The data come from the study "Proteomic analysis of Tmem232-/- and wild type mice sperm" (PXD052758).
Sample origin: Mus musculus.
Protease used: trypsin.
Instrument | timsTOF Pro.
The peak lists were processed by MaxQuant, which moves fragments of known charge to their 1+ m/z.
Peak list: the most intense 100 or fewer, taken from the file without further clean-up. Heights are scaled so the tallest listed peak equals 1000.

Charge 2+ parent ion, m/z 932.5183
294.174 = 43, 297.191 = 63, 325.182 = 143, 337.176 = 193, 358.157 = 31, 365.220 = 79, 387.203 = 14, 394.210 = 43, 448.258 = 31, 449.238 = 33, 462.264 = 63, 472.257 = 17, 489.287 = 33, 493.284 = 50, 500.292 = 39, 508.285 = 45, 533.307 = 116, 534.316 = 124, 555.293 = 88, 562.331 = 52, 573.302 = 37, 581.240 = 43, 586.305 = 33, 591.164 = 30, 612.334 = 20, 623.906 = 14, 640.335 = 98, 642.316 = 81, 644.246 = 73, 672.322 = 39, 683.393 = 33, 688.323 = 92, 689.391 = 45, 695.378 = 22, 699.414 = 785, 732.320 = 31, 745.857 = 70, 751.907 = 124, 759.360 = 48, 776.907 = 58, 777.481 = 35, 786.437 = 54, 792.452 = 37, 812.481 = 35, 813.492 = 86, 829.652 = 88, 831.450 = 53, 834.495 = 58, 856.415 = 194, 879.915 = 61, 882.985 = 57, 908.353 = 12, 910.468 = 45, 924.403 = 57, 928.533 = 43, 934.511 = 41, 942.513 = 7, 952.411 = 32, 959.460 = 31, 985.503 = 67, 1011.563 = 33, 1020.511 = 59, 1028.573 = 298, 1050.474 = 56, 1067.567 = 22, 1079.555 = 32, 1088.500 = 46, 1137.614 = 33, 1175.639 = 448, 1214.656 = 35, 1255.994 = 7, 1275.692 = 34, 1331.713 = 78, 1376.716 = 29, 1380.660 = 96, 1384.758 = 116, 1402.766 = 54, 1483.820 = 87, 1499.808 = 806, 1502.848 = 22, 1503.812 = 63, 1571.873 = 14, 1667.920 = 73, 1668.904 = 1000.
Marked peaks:
y4	489.287
y6	699.414
y9	1028.573
y10	1175.639
y12	1331.713
y13	1402.766
y14	1499.808
y16	1667.920
b4	365.220
b5	462.264
b6	533.307
b8	689.391
y4-NH3	472.257
y9-NH3	1011.563
y13-H2O	1384.758
internal PAPAG	394.210
internal PAGVFT	573.302
Match: (+26.02)-VAPAPAGVFTDIPISNIR (uncertain)
Precursor neutral mass: 1863.022 Da